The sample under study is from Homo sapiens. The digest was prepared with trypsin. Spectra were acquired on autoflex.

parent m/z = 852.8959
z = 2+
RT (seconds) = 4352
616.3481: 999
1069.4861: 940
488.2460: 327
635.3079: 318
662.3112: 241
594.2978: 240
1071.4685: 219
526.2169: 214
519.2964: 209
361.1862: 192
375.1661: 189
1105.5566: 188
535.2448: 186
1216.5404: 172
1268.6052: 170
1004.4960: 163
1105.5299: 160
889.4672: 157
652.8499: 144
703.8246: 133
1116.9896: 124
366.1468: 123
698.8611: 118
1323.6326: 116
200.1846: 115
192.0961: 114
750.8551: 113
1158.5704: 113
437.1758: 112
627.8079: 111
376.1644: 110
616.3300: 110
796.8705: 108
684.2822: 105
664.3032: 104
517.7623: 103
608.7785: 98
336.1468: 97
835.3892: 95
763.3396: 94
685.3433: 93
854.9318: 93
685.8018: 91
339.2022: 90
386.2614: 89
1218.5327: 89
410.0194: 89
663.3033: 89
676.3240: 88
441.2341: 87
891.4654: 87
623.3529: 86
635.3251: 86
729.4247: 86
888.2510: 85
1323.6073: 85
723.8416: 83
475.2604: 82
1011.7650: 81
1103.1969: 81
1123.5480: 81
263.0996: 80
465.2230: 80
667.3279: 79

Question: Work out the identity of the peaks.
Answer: 519.2964 is y4, 616.3481 is y5, 729.4247 is y6, 889.4672 is y7, 1004.4960 is y8, 1105.5299 is y9, 1268.6052 is y10, 366.1468 is b3, 339.2022 is int IPQ

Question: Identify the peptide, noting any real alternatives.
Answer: SMFAYTDC(+57.02)IPQLMK
Probability correct: 0.99

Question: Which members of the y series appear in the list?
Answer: y4, y5, y6, y7, y8, y9 and y10.

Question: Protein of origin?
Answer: Kinesin-associated protein 3 (KIFAP3, Q92845), residues 418 to 431.

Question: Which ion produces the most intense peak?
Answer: The annotation at m/z 616.3481 is y5, which stands for the last 5 residues (PQLMK), charge 1+.

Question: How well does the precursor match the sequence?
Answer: The computed m/z is 852.8933; the error is therefore +3.0 ppm.